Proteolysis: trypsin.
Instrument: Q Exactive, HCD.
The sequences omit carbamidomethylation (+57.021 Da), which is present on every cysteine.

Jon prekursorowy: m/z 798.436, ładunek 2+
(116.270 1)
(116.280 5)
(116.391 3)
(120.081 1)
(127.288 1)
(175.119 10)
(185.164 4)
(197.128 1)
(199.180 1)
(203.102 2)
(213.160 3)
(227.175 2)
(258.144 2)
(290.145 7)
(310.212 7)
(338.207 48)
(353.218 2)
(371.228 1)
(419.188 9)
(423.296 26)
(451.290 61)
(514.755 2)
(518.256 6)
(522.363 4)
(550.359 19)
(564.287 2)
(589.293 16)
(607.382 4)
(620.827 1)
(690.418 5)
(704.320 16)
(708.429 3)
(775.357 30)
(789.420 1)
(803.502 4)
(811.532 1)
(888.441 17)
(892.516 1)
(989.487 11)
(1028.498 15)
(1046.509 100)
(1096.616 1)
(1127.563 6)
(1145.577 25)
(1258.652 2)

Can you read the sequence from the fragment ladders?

Precursor neutral mass is 1594.857 Da (m/z 798.436, charge state 2+).

y ions in order from the C-terminus, measured from water plus a proton (19.018):
y1 175.119: +156.101 = R
y2 290.145: +115.026 = D
y3 419.188: +129.043 = E
y4 518.256: +99.068 = V
y5 589.293: +71.037 = A
y6 704.320: +115.027 = D
y7 775.357: +71.037 = A
y8 888.441: +113.084 = L/I
y9 989.487: +101.046 = T
y10 1046.509: +57.022 = G
y11 1145.577: +99.068 = V
y12 1258.652: +113.075 = L/I
What remains between the final y ion and the whole peptide (MH+)? 337.21 = an unresolved gap

For the b series, read from the N-terminus and start from a proton (1.007):
b 338.207: +337.200 = an unresolved gap
b 451.290: +113.083 = L/I
b 550.359: +99.069 = V
b 607.382: +57.023 = G
b 708.429: +101.047 = T

These steps get as far as {337.200}LVGTLADAVEDR, leaving the gaps open. L stands for leucine or isoleucine, which have the same mass.

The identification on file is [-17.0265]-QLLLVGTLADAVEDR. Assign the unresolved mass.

The gap of 337.200 is [-17.0265]-QLL, calculated 337.200.
Whole peptide: calculated 1594.857 Da, measured 1594.857.

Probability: 0.99
Peak assignments: 175.119 y1, 185.164 internal LV-CO, 197.128 a2, 199.180 internal LL-CO, 213.160 internal LV, 227.175 internal LL, 258.144 internal VGT, 290.145 y2, 310.212 a3, 338.207 b3, 371.228 internal LVGT, 419.188 y3, 423.296 a4, 451.290 b4, 514.755 y10-H2O++, 518.256 y4, 522.363 a5, 550.359 b5, 564.287 y11-H2O++, 589.293 y5, 607.382 b6, 620.827 y12-H2O++, 690.418 b7-H2O, 704.320 y6, 708.429 b7, 775.357 y7, 803.502 b8-H2O, 888.441 y8, 989.487 y9, 1028.498 y10-H2O, 1046.509 y10, 1127.563 y11-H2O, 1145.577 y11, 1258.652 y12